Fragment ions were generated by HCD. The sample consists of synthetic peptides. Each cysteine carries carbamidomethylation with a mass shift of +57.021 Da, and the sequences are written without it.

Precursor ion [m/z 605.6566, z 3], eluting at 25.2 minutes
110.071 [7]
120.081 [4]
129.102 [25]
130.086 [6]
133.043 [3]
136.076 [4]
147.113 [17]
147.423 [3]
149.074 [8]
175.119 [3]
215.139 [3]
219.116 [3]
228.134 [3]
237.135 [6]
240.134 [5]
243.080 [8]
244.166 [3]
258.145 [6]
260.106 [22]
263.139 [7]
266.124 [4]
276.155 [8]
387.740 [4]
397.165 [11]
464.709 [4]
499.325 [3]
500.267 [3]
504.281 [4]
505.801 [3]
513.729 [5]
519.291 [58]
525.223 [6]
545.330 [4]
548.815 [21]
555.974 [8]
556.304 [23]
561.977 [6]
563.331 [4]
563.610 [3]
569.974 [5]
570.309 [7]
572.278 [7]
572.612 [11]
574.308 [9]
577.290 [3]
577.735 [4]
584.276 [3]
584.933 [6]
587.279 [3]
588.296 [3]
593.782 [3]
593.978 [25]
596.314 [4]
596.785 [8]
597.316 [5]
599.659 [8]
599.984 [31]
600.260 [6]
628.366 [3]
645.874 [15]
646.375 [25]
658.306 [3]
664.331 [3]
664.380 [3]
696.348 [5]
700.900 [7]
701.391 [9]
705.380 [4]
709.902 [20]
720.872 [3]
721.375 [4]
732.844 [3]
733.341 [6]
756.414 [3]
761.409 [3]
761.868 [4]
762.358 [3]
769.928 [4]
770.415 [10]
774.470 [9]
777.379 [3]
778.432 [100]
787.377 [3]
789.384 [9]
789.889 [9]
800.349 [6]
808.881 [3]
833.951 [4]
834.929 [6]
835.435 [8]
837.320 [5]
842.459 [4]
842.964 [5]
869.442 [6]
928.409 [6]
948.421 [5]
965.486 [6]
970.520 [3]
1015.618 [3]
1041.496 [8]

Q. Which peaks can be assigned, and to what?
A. imm H (110.071), imm F (120.081), y1-H2O (129.102), y1-NH3 (130.086), y1 (147.113), b2-NH3 (243.080), y2-H2O (258.145), b2 (260.106), int(QH) (266.124), y2 (276.155), y7^2+ (387.740), b3 (397.165), b7^2+ (464.709), y13^3+ (519.291), b4 (525.223), y5 (545.330), y14^3+ (561.977), y10-H2O^2+ (563.331), precursor-H2O^3+ (599.659), precursor-NH3^3+ (599.984), y6-H2O (628.366), y11^2+ (645.874), y6 (646.375), b11^2+ (664.331), y12-H2O^2+ (700.900), y12-NH3^2+ (701.391), y12^2+ (709.902), b12^2+ (720.872), b12^2+ M+1 (721.375), b13-H2O^2+ (761.409), b13^2+ (770.415), y7 (774.470), y13^2+ (778.432), b6 (800.349), y14-NH3^2+ (833.951), b14^2+ (834.929), b14^2+ M+1 (835.435), y14^2+ (842.459), y14^2+ M+1 (842.964), b7 (928.409), y9 (1015.618), b8 (1041.496)

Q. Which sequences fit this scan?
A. MQHQFQQLKTGIVEK
Assignment confidence: 0.99
Close rivals: nothing close